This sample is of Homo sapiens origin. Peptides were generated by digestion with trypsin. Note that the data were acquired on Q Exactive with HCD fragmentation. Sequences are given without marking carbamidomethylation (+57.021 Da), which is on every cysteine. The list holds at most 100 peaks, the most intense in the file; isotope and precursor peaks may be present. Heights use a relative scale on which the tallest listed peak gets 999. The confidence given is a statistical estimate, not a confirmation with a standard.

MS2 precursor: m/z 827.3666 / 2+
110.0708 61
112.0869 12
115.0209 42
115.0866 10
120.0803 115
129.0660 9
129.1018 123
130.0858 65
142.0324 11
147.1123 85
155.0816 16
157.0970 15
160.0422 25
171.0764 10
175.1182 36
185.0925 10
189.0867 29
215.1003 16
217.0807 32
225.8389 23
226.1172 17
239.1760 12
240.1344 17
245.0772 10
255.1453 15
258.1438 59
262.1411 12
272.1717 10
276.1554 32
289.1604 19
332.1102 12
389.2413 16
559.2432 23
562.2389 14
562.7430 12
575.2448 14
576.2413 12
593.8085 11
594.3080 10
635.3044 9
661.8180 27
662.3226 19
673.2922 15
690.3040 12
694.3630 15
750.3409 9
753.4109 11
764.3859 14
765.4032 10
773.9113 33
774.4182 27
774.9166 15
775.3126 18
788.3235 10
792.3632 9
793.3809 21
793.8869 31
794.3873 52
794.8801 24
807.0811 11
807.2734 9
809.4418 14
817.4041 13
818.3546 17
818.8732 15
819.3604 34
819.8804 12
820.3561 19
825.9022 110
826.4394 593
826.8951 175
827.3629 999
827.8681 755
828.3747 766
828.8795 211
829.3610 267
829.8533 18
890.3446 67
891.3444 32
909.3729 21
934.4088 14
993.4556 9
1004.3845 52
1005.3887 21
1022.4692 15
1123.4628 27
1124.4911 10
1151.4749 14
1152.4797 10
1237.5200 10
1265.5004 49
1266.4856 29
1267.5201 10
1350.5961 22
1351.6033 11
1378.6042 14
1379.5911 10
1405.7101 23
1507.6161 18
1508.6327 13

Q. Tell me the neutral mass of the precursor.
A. By the relation M = (m/z − 1.00728) × 2, M is 1652.719 Da.

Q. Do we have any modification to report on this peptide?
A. No reportable modification.

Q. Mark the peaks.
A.
147.1123,y1
276.1554,y2
389.2413,y3
764.3859,y6
661.8180,y11(2+)
217.0807,b2
332.1102,b3
575.2448,b5
775.3126,b7
890.3446,b8
1004.3845,b9
1151.4749,b10
1265.5004,b11
1378.6042,b12
1507.6161,b13
129.1018,y1-H2O
130.0858,y1-NH3
258.1438,y2-H2O
189.0867,a2
1123.4628,a10
1350.5961,a12
818.3546,prec-H2O(2+)
818.8732,prec-NH3(2+)
827.3629,prec(2+)
112.0869,imm R-NH3
120.0803,imm F
662.3226,y11(2+)+i
827.8681,prec(2+)+i
828.3747,prec(2+)+2i
828.8795,prec(2+)+3i
891.3444,b8+i
1005.3887,b9+i
1152.4797,b10+i
1351.6033,a12+i

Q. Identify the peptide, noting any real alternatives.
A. SEDSRAEDNFNLEK
Est. probability: 0.99

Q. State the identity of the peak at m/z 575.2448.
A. Peak m/z 575.2448 -> b5: the first 5 residues (SEDSR), charge 1+.

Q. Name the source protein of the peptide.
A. Protein polybromo-1 (PBRM1, Q86U86), residues 1116 to 1129.

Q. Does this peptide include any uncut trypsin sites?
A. Yes, 1; the enzyme did not cut after R5.

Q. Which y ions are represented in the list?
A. y1, y2, y3, y6 and y11.